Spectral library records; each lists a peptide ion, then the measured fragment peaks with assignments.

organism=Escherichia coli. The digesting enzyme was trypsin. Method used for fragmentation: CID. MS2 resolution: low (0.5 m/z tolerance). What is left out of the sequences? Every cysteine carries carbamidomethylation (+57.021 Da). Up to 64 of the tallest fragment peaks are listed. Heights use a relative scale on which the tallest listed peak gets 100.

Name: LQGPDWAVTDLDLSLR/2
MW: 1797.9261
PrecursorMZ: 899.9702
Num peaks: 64
488.22 9 y4
607.86 9
674.07 9
716.34 14 y6
719.37 11
747.89 20
751.08 18 y13^2+
752.23 15
779.50 24 y14^2+
782.13 10
786.24 9
789.56 10
791.79 20
797.29 14
807.59 12
815.20 9
822.69 13
825.41 14
826.12 12
828.34 24
831.16 9
831.94 11
833.01 57
833.85 21
836.15 14
838.68 15
842.36 15
846.32 16
847.21 9
849.13 10
850.12 9
853.38 11
855.89 11
856.99 11
860.67 11
863.75 16
864.87 18
867.43 18 b8
868.31 36
869.53 14
873.19 13
875.52 11
877.62 9
878.34 17
879.31 20
880.64 17
881.98 100
883.07 32
884.45 14
890.88 57 precursor-H2O^2+
925.32 17
932.37 17 y8
962.33 17
976.03 10
976.95 9
1014.53 9 y9-NH3
1024.27 9
1026.73 9
1031.41 21 y9
1034.40 11
1083.45 17 b10
1102.54 18 y10
1103.20 12
1557.56 11
Probability correct: 99%